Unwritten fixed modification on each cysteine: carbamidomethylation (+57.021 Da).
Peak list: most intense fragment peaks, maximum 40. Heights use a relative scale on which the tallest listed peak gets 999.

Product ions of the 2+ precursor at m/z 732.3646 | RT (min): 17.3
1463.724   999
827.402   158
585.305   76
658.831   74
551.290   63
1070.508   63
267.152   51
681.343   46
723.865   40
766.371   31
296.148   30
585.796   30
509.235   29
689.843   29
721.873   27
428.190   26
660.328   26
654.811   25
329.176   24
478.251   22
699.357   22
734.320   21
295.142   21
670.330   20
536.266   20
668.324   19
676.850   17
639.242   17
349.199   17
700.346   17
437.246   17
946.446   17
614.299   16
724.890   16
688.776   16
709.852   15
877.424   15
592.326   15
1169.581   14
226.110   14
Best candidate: FFVDKEFNYVR
Conf.: high, 99%
Modified residues: none | Chemical formula: C71H98N16O18 | Theoretical neutral mass: 1462.7245 Da | Error: -6.7 ppm | Share of listed intensity explained: 77% | Bonds covered: 8 of 10 | From protein: beta-N-acetylhexosaminidase (Amuc_1815, B2UN22) | Location: 502-512 | Organism: Akkermansia muciniphila | Measured neutral mass: 1462.715 Da | Order taken from the database: Y9-R11
Assigned peaks: a2 (267.152), b2 (295.142), y3 (437.246), y7^2 (478.251), b4 (509.235), y4 (551.290), y9^2 (585.305), y10^2 (658.831), y5-NH3 (681.343), precursor-NH3^2 (723.865), b6 (766.371), y6 (827.402), y8 (1070.508), y9 (1169.581), precursor (1463.724)

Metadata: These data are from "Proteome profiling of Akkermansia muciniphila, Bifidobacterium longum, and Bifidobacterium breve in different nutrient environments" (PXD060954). The sample was taken from Akkermansia muciniphila ATCC BAA-835. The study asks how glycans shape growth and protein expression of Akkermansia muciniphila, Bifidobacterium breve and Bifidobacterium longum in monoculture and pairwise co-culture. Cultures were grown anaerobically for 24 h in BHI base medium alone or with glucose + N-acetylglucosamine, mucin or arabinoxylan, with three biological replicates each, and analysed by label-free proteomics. Recorded for this sample: strain: ATCC BAA-835; treatment: monoculture; medium: BHI base medium; material: cell pellet; time: 24 h. Digestion enzyme: trypsin. Instrument of acquisition: timsTOF Pro.